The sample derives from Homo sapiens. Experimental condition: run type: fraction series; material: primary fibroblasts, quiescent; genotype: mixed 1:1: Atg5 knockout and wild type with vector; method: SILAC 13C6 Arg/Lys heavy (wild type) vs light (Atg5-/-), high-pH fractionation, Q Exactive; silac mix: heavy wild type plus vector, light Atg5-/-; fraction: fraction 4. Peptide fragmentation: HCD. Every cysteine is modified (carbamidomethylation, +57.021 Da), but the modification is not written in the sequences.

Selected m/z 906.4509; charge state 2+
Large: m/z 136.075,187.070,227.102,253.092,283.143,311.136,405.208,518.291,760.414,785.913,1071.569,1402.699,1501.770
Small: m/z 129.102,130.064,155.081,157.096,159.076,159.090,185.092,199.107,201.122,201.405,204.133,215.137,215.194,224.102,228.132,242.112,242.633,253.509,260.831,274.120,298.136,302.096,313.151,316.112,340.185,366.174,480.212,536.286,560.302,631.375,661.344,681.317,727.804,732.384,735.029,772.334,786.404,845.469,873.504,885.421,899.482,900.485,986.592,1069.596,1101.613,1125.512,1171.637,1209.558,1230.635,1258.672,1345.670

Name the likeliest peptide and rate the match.
YFVGDEDLLEIIGNSK 90%

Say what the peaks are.
129.102 -> y1-H2O, 136.075 -> imm(Y), 157.096 -> internal VG, 283.143 -> a2, 302.096 -> internal GDE, 311.136 -> b2, 405.208 -> y4, 518.291 -> y5, 631.375 -> y6, 760.414 -> y7, 873.504 -> y8, 986.592 -> y9, 1101.613 -> y10, 1230.635 -> y11, 1345.670 -> y12, 1402.699 -> y13, 1501.770 -> y14

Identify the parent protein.
Cytoplasmic dynein 1 heavy chain 1 (DYNC1H1, Q14204), residues 1630 to 1645.

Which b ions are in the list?
b2.